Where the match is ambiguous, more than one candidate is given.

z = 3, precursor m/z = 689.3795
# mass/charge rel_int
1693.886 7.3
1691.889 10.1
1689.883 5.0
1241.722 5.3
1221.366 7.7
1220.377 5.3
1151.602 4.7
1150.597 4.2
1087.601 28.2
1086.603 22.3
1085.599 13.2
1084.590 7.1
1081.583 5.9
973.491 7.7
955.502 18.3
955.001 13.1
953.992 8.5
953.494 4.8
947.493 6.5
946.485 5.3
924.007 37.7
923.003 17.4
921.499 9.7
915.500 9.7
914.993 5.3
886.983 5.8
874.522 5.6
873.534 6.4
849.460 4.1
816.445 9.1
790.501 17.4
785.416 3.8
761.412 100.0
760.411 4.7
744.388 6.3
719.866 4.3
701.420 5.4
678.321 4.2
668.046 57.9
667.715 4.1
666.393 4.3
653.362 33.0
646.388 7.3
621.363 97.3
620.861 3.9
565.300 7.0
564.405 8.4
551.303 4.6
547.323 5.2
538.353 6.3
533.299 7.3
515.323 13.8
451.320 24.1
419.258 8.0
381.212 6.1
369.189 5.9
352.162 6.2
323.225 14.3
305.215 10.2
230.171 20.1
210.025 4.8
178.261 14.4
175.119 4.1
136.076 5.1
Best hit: (+304.21)-NNLDPDRM(+15.99)PEIK(+304.21) [secure]
Monoisotopic mass: 2065.1123 Da; Observed mass: 2065.117 Da
Fragment annotation: [(761.412, "b4"), (621.363, "y8-CH4SO++"), (668.046, "parent-CH4SO+++"), (653.362, "y8++"), (451.320, "y1"), (790.501, "y4"), (515.323, "y6-CH4SO++"), (305.215, "intact tag"), (564.405, "y2"), (419.258, "b1"), (973.491, "b6"), (533.299, "b2"), (646.388, "b3"), (565.300, "b7++"), (873.534, "y5-CH4SO"), (744.388, "b4-NH3"), (369.189, "internal PDR"), (1241.722, "y8-CH4SO"), (547.323, "y6++")]

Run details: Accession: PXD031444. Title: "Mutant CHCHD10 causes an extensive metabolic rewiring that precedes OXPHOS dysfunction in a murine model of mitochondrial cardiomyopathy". Species sampled: Mus musculus. Sample details: material: heart. Protease used: trypsin. The instrument was Orbitrap Fusion Lumos, and the fragmentation method was HCD.